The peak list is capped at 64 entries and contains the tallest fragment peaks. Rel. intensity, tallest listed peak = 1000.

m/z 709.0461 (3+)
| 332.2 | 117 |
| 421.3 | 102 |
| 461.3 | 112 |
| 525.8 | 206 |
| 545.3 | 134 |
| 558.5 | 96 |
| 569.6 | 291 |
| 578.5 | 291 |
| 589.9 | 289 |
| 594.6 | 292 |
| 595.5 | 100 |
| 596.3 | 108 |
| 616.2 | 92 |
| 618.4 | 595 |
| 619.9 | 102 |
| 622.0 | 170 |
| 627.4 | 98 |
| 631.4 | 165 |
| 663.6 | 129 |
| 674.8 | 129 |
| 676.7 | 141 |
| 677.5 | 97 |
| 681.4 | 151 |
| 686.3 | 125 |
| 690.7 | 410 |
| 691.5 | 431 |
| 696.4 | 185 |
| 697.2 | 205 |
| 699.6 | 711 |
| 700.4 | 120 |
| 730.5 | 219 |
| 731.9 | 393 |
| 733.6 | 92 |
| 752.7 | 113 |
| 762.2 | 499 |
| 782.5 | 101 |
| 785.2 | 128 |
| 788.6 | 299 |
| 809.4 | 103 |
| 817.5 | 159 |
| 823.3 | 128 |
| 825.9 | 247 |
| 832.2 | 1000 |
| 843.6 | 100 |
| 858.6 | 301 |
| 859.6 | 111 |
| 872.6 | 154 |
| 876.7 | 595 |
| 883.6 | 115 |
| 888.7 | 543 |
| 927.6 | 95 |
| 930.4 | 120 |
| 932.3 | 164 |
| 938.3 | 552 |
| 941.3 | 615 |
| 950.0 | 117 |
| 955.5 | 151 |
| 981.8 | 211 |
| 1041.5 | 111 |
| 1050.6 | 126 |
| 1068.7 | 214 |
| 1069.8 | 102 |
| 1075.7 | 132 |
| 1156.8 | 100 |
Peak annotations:
332.2 b(3)-H2O or b(6)^2
525.8 y(9)^2
589.9 y(10)^2
618.4 y(11)^2
674.8 y(12)^2
731.9 y(13)^2
788.6 y(14)^2
832.2 y(15)^2
888.7 y(16)^2
938.3 y(17)^2
1050.6 y(9)
1075.7 b(10)
Proposed sequence: YSVLSLNLGKPQTLEYDGK (confidence 99%)
Chemical formula: C96H153N23O31; Theoretical neutral mass: 2124.1103 Da; Explained intensity: 30%; Bond coverage: 9 of 18; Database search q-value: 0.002; Protein: Uncharacterized protein YflK (yflK, O34542); Protein positions: 6-24; Protein's organism: Bacillus subtilis; Order taken from the database: Y1-S2, P11-K19

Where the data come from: The sample was obtained from Bacillus subtilis subsp. subtilis str. 168. Recorded for this sample: strain: 168 trp+; material: cells; extract: trypsin digest; method: LTQ Orbitrap Elite, CID. Protease: trypsin. Fragmentation technique: CID. Fragment masses are of low resolution, good to about 0.5 m/z.